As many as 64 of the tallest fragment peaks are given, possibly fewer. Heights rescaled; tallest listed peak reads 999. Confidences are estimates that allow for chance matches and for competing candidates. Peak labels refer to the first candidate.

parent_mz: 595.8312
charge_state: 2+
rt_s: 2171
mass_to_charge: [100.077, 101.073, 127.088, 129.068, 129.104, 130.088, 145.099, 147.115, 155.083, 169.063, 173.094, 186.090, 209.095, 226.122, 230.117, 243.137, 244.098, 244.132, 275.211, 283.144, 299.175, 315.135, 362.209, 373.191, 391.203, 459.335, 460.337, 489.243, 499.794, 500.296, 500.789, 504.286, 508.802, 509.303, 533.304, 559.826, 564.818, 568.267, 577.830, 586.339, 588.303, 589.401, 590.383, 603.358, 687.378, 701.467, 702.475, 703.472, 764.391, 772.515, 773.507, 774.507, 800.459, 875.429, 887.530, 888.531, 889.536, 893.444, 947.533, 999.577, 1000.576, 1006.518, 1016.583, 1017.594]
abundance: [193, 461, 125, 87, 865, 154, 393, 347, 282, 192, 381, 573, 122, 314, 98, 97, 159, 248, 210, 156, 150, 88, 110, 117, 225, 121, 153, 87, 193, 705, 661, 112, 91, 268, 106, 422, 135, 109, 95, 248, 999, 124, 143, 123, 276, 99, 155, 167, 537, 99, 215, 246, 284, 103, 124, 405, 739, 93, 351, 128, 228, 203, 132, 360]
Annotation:
m/z 129.104: y1-H2O
m/z 130.088: y1-NH3
m/z 147.115: y1
m/z 226.122: b2-H2O
m/z 244.132: b2
m/z 362.209: y3
m/z 373.191: b3-H2O
m/z 391.203: b3
m/z 504.286: b4
m/z 588.303: y5
m/z 603.358: b5
m/z 687.378: y6
m/z 800.459: y7
m/z 947.533: y8
Peptide call: DKFLVPENTK 99%
PTMs: none; Molecular formula: C54H87N13O17; Explained intensity: 28%; Cleavages seen: 6 of 9; Observed mass: 1189.648 Da
Probable second peptide in the scan: GQLEPVYEEK/2 at m/z 596.31, with b2 186.090, b3 299.175, y4 568.267, y6 764.391, y8 1006.518

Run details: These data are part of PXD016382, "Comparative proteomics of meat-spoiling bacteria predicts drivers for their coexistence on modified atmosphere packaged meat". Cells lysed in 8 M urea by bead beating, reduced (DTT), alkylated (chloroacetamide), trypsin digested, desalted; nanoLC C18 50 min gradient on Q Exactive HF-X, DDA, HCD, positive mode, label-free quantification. Protease: trypsin. Acquisition details: instrument Q Exactive HF-X, fragmentation HCD.